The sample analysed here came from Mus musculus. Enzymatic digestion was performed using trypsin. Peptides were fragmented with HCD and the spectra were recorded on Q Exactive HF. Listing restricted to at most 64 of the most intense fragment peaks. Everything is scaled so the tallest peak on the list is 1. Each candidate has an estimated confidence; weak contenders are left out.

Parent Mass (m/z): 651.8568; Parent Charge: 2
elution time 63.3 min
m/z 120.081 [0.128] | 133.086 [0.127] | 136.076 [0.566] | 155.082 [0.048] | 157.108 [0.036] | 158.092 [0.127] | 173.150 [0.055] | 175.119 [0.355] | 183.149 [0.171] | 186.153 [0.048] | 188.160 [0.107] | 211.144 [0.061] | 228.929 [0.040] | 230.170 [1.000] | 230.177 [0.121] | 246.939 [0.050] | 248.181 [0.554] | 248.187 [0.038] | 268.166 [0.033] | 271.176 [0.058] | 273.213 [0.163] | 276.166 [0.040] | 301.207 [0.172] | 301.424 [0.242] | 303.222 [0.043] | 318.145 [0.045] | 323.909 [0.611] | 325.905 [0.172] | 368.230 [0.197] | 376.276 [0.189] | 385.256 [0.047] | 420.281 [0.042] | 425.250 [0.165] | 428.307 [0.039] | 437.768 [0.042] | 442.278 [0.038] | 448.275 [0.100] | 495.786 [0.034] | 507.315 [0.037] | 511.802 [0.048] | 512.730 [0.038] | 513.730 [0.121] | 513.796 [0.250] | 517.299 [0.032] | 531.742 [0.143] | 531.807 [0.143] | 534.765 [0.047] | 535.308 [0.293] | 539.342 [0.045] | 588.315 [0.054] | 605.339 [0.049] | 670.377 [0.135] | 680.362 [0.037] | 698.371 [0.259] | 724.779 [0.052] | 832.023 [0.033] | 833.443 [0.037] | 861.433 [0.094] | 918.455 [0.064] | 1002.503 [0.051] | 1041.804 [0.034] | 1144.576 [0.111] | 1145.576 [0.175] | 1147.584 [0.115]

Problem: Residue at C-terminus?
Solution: Arginine (R)

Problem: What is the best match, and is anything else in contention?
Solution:
#1 (tmt)-AFSYYGPLR (very strong)

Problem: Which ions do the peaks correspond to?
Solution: 120.081 = imm F | 136.076 = imm Y | 157.108 = y1-H2O | 158.092 = y1-NH3 | 175.119 = y1 | 230.170 = tag ion | 268.166 = int GPL | 271.176 = y2-NH3 | 273.213 = a1 | 301.207 = b1 | 318.145 = int YGP | 368.230 = y3-NH3 | 385.256 = y3 | 420.281 = a2 | 425.250 = y4-NH3 | 442.278 = y4 | 448.275 = b2 | 507.315 = a3 | 517.299 = b3-H2O | 535.308 = b3 | 588.315 = y5-NH3 | 605.339 = y5 | 670.377 = a4 | 680.362 = b4-H2O | 698.371 = b4 | 833.443 = a5 | 861.433 = b5 | 918.455 = b6 | 1002.503 = y8

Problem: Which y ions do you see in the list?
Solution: y1, y3, y4, y5 and y8.

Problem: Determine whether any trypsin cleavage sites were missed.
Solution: The peptide contains none.